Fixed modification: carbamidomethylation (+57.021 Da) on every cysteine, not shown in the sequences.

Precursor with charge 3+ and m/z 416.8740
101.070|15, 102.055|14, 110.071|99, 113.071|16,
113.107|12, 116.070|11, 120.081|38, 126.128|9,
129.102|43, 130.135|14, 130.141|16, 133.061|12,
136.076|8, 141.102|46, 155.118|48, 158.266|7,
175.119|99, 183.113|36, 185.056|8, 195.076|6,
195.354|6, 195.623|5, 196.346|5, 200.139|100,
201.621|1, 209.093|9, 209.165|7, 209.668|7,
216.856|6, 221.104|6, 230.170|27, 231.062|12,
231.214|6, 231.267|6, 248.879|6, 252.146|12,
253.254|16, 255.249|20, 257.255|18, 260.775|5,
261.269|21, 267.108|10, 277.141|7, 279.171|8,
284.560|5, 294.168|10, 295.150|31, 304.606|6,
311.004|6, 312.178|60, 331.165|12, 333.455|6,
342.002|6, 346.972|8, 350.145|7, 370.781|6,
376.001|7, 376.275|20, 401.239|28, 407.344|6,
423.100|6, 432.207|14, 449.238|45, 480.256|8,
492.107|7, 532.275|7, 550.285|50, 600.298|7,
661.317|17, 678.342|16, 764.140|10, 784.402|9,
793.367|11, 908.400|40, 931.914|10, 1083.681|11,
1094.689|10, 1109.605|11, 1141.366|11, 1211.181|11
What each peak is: 101.070 [imm. Q]; 110.071 [imm. H]; 175.119 [y1]; 200.139 [a2]; 231.062 [internal DD]; 294.168 [y2-H2O]; 295.150 [y2-NH3]; 312.178 [y2]; 331.165 [y5-NH3++]; 432.207 [y3-NH3]; 449.238 [y3]; 532.275 [y4-H2O]; 550.285 [y4]; 661.317 [y5-NH3]; 678.342 [y5]; 793.367 [y6]; 908.400 [y7]
Interpretation: NILDDQTHHR
Certainty: firm
Modifications: none
Precursor error: -0.4 ppm
Matched intensity: 45%
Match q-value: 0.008
Protein: p24 family protein gamma-3 (MGAL_10B030696, A0A8B6HII2)
Protein positions: 14-23
Precursor neutral mass: 1247.600 Da
Residues the ladder does not order: N1-L3

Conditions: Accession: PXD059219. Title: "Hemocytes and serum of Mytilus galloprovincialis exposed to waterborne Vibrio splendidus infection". Sample from Mytilus galloprovincialis. Conditions of this sample: run type: fraction series; material: hemocytes; tmt mix: 5 control and 5 Vibrio splendidus infected pools; fraction: high pH fraction 1. The proteins were cleaved with trypsin. Acquired on LTQ Orbitrap Elite.